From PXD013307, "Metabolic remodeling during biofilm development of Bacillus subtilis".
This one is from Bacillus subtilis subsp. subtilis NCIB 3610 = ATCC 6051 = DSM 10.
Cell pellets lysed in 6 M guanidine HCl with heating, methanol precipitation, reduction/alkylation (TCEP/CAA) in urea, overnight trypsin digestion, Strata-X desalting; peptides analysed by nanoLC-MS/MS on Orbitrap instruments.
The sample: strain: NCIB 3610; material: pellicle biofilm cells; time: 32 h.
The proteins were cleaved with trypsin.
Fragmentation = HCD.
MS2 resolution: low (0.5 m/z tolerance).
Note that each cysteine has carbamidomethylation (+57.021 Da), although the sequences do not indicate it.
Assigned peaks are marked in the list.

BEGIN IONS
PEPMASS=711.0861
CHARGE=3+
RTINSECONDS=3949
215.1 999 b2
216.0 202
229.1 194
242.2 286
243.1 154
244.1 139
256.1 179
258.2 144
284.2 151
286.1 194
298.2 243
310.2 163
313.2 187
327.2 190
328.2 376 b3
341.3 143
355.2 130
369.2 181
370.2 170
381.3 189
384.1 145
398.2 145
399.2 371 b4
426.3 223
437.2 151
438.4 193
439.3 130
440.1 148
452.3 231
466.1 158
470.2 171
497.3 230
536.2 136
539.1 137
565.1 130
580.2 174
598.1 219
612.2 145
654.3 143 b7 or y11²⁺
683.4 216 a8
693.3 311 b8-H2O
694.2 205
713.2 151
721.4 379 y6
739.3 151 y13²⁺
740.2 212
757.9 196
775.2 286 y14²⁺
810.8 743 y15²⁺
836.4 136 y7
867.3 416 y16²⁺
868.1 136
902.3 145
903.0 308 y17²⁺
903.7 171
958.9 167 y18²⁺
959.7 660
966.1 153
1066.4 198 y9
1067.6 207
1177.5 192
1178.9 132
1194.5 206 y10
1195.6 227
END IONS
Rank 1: TLLALAAGLLQTEDLGIYKK
Match probability: 99%
Modified residues: none; Elemental formula: C98H167N23O29; Theoretical neutral mass: 2130.2300 Da; Error: +3.0 ppm; Explained intensity: 38%; Backbone bonds with an ion: 10 of 19; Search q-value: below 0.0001; Protein: Protein PhoH2 (ylaK, O07635); Location: 266-285; Neutral mass: 2130.236 Da; Stretches of unproven order: T1-L2, G8-L10, T12-E13, L15-K20